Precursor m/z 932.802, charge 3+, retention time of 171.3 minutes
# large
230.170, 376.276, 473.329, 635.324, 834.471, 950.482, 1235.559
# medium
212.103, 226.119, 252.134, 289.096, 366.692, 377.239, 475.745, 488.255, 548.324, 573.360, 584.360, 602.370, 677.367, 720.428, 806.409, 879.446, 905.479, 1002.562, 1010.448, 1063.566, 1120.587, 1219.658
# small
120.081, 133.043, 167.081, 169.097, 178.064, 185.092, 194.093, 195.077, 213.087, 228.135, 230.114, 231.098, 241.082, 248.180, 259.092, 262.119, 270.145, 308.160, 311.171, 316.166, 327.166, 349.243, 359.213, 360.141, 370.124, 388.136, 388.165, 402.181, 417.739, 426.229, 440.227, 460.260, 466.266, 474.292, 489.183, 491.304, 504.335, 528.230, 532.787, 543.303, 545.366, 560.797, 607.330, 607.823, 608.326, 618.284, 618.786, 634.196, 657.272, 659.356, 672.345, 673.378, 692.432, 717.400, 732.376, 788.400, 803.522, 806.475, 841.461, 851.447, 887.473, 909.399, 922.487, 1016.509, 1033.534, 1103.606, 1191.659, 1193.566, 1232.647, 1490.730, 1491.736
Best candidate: [+229.1629]-FPVFNPATEEELC[+57.0215]QVEEGDK[+229.1629]
Posterior probability: 99%
Modified residues: a TMT 6/10/11-plex tag on the N-terminus, carbamidomethylation on C13 and a TMT 6/10/11-plex tag on K20; Molecular formula: C118[13C]8H192N26[15N]2O41S; Calculated mass: 2795.3730 Da; Matched intensity: 42%; Cleavages seen: 17 of 19; Taxon: Homo sapiens; Neutral mass: 2795.384 Da; Order not shown by the fragments: P6-A7
Peak assignments:
834.471  b5
230.170  intact tag
376.276  y1
548.324  y3
806.409  y5
377.239  b1
573.360  b3
720.428  b4
677.367  y4
905.479  y6
1002.562  b7
252.134  PAT-H2O internal
1491.736  b11 isotope
1193.566  y8
1490.730  b11
491.304  y2
788.400  y5-H2O
349.243  a1
120.081  Imm-F
360.141  TEE internal
1103.606  b8
1033.534  y7
133.043  Imm-C(cam)
1232.647  b9
659.356  y4-H2O
270.145  PAT internal
528.230  PATEE internal
657.272  PATEEE internal
489.183  TEEE internal
474.292  b2
545.366  a3
887.473  y6-H2O
1016.509  y7-NH3
388.165  C[+57.0215]QV internal
402.181  LC[+57.0215]Q internal
692.432  a4
370.124  EEE-H2O internal
388.136  EEE internal
806.475  a5

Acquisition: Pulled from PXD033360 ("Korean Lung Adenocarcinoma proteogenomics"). The biological material was derived from Homo sapiens. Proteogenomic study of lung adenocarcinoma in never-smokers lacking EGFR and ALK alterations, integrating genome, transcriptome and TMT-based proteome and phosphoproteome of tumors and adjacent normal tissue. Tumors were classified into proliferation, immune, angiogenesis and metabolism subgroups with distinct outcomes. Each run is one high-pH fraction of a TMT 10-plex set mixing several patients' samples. Sample details: material: lung tissue; clinical group: never-smoker lung adenocarcinoma without EGFR or ALK alteration; extract: tryptic peptides, high-pH reversed-phase fraction, global proteome; fraction: 14. The proteins had been digested by trypsin. How were the spectra acquired? On Q Exactive, using HCD.